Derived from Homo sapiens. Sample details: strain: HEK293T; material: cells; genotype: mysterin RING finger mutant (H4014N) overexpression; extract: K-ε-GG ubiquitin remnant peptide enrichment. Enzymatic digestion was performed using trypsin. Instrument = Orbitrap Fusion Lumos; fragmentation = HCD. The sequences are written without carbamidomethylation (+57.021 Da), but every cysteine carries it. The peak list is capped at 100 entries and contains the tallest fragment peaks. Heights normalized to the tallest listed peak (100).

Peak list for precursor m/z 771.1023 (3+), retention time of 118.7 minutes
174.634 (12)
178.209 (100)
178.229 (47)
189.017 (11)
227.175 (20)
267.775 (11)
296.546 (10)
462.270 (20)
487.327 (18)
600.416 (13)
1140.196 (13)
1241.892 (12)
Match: LLIFIIPGNPGFSAFYVPFAK (weak, 60%)
Observed mass: 2310.285 Da
Fragment matches: 462.270 -> y4; 227.175 -> b2; 487.327 -> b4; 600.416 -> b5